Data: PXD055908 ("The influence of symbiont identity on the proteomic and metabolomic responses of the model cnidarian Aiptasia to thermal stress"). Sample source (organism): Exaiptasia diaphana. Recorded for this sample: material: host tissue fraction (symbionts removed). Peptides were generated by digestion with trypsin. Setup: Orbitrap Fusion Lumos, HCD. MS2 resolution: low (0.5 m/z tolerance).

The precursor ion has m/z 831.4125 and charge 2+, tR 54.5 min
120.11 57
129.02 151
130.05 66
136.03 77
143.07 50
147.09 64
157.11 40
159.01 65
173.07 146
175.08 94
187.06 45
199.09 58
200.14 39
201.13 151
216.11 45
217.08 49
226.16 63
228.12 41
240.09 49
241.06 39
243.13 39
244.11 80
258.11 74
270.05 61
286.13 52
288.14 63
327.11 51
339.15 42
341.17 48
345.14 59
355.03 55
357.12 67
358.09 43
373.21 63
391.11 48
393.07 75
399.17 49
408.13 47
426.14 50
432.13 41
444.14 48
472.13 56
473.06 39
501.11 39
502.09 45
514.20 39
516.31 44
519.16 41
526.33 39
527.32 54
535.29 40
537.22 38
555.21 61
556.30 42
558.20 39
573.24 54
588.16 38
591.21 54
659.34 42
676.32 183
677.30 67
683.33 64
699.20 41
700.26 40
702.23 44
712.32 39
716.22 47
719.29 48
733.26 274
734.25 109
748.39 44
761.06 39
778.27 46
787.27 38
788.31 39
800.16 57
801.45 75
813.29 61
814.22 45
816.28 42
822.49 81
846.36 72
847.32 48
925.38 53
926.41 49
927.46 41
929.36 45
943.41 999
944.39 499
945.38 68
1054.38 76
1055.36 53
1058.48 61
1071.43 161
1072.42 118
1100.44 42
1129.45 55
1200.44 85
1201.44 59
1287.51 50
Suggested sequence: SLSSSEQPLGPGEAFR [99%]
Mass error: +2.9 ppm; Explained intensity: 53%; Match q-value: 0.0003; Organism: Exaiptasia diaphana; Precursor neutral mass: 1660.810 Da; Stretches of unproven order: S1-L2, P11-E13, A14-F15
Peak assignments:
| m/z | ion |
|---|---|
| 943.41 | y9 |
| 944.39 | y9 iso1 |
| 733.26 | y7 |
| 676.32 | y6 |
| 1071.43 | y10 |
| 201.13 | b2 |
| 173.07 | a2 |
| 1072.42 | y10 iso1 |
| 734.25 | y7 iso1 |
| 175.08 | y1 |
| 1200.44 | y11 |
| 822.49 | p-H2O++ |
| 393.07 | y3 |
| 846.36 | y8 |
| 677.30 | y6 iso1 |
| 357.12 | b4-H2O |
| 288.14 | b3 |
| 270.05 | b3-H2O |
| 1201.44 | y11 iso1 |
| 120.11 | immonium F |
| 573.24 | b6-H2O |
| 591.21 | b6 |
| 925.38 | y9-H2O |
| 1287.51 | y12 |
| 444.14 | b5-H2O |
| 719.29 | b7 |
| 847.32 | y8 iso1 |
| 716.22 | y7-NH3 |
| 929.36 | b9 |
| 702.23 | b7-NH3 |
| 816.28 | b8 |